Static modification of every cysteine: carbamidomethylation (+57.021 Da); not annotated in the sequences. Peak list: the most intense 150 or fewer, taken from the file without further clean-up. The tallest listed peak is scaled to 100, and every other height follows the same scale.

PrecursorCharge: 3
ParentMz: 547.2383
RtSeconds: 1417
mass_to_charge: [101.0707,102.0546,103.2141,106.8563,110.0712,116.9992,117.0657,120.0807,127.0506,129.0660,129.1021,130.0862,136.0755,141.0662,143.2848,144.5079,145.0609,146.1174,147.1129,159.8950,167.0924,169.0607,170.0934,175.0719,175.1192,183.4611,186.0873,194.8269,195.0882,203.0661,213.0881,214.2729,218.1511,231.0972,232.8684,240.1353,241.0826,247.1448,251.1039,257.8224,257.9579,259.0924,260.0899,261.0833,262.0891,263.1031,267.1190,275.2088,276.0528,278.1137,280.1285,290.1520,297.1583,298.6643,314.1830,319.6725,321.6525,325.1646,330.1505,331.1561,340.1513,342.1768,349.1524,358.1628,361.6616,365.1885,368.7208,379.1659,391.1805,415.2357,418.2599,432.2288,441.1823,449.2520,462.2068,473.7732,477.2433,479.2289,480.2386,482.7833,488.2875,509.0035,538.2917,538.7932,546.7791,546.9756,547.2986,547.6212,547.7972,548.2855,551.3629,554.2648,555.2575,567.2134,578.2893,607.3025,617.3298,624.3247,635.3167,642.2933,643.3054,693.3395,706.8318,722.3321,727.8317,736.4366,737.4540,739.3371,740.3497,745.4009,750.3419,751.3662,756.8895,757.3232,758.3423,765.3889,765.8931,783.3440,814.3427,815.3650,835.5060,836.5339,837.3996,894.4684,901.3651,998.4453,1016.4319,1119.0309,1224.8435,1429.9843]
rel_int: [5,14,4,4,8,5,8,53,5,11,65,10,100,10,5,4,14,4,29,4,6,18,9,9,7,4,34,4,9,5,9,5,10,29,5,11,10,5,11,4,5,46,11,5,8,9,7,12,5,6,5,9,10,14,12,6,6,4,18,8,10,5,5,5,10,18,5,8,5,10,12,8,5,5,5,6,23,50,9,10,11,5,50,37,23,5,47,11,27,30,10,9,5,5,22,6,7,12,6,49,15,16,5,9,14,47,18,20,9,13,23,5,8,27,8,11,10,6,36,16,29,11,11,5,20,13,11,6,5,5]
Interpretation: GQKYFDSGDYNM(ox)AK
Probability: 99%
Modifications: oxidation on M12 | Molecular formula: C71H102N18O25S | Theoretical neutral mass: 1638.6984 Da | Mass error: -3.3 ppm | Backbone bonds with an ion: 12 of 13 | Order not fixed by the main ion series: G1-Q2
Labelled peaks: imm(Q) at 101.0707, imm(F) at 120.0807, y1-H2O at 129.1021, y1-NH3 at 130.0862, imm(Y) at 136.0755, y1 at 147.1129, b2-NH3 at 169.0607, b2 at 186.0873, y2 at 218.1511, DSG internal at 260.0899, b3-NH3 at 297.1583, b3 at 314.1830, y5 2+ at 321.6525, b6-NH3 2+ at 361.6616, y3 at 365.1885, y6 2+ at 379.1659, a4 at 449.2520, y4-NH3 at 462.2068, b4 at 477.2433, y4 at 479.2289, KYFD internal at 554.2648, b5 at 624.3247, y5 at 642.2933, y12 2+ at 727.8317, b6 at 739.3371, y7-CH4SO at 750.3419, y6 at 757.3232, y13-NH3 2+ at 783.3440, y7 at 814.3427, y8 at 901.3651

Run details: The sample material stems from Homo sapiens. Proteins were subjected to digestion with trypsin. Frag. method: HCD.